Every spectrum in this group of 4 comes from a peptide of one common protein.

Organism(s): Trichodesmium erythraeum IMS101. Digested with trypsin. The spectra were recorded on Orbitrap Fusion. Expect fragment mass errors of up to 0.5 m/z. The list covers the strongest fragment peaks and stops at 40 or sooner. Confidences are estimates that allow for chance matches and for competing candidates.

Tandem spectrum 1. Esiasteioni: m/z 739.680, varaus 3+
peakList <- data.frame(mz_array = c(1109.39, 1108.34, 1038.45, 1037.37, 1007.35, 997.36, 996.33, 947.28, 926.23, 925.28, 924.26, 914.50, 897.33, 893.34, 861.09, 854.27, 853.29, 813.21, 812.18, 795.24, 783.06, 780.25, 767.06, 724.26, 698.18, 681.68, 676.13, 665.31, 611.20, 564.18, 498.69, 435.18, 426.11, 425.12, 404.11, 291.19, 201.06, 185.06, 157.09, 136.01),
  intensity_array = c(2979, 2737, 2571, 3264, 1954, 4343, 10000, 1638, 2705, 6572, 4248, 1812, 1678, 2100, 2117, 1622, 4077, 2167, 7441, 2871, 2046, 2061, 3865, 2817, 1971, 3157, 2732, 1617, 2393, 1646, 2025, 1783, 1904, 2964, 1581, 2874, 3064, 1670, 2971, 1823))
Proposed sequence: SAHDSAEGGLAIALAEC[Carbamidomethyl]C[Carbamidomethyl]ISGK - confident, 99%
Fragment ions:
291.19	y3
404.11	y4
498.69	b11++
564.18	y5
611.20	y11++
698.18	b7
724.26	y6
812.18	b9
813.21	b9 M+1
853.29	y7
854.27	y7 M+1
897.33	a10
924.26	y8
925.28	b10
926.23	b10 M+1
996.33	b11
997.36	b11 M+1
1007.35	b20++
1037.37	y9
1038.45	y9 M+1
1108.34	y10
1109.39	b12

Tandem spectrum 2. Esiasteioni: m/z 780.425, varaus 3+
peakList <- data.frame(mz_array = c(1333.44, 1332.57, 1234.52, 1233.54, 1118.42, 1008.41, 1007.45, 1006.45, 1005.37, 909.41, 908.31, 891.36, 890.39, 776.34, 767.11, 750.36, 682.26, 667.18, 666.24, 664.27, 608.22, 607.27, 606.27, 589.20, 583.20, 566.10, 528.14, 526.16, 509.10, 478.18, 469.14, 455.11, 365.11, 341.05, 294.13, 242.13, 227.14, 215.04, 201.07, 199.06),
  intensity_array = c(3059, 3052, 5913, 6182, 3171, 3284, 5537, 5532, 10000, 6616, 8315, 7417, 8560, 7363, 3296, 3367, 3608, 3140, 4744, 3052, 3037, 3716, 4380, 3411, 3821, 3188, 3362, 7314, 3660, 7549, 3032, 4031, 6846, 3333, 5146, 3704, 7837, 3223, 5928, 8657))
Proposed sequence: ILVGPGENAGVVDLDNGLQLAFK - confident, 99%
Fragment ions:
199.06	a2
227.14	b2
294.13	y2
365.11	y3
478.18	y4
606.27	y5
666.24	b7
776.34	y7
890.39	y8
908.31	b10
1005.37	y9
1006.45	y9 M+1
1007.45	b11 or y20++
1118.42	y10
1233.54	y11
1234.52	y11 M+1
1332.57	y12
1333.44	y12 M+1

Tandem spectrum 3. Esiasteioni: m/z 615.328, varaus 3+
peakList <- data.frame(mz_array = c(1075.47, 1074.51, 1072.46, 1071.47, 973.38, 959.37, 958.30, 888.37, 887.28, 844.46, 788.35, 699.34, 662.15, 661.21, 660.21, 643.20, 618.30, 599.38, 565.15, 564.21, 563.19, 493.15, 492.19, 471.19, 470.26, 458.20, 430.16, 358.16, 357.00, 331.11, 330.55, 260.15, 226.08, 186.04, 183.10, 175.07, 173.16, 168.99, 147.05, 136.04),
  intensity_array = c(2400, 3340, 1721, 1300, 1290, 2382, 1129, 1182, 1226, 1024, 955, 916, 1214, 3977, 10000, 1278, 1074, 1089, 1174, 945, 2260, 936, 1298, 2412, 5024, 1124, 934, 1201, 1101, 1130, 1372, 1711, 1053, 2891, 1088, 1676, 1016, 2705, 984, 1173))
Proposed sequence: KAWEWSVALLPASTER - confident, 99%
Fragment ions:
175.07	y1
183.10	b2-NH3
330.55	y6++
358.16	a3
470.26	y9-H2O++
492.19	y4
563.19	y5
564.21	y5 M+1
643.20	y6-NH3
660.21	y6
661.21	y6 M+1
788.35	b6
887.28	b7
958.30	b8
1071.47	b9

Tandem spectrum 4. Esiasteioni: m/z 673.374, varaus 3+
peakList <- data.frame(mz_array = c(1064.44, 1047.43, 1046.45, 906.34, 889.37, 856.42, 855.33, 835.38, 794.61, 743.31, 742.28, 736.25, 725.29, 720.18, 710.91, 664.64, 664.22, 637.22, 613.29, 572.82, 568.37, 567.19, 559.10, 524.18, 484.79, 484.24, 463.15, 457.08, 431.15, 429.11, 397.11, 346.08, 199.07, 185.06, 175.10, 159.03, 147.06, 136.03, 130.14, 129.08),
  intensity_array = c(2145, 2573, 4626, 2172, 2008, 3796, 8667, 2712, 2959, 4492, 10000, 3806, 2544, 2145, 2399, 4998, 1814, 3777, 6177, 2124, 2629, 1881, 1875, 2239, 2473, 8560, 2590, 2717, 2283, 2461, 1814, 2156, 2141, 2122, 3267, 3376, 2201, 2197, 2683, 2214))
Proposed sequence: WELHAVVAGTVIEEPIVR - confident, 99%
Fragment ions:
159.03	imm(W)
175.10	y1
429.11	b3
484.24	y4
568.37	y16+++
613.29	y5
637.22	b5
725.29	y6-NH3
736.25	b6
742.28	y6
743.31	y6 M+1
835.38	b7
855.33	y7
856.42	y7 M+1
906.34	b8
1046.45	b10-H2O
1047.43	b10-H2O M+1
1064.44	b10

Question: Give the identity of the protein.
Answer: Phosphoribosylformylglycinamidine synthase subunit PurL (purL, Q111N1).

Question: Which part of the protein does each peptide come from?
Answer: ILVGPGENAGVVDLDNGLQLAFK (67-89), WELHAVVAGTVIEEPIVR (334-351), KAWEWSVALLPASTER (388-403), SAHDSAEGGLAIALAECCISGK (656-677).

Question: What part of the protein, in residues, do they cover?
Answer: 79 of the 775 residues, or 10%.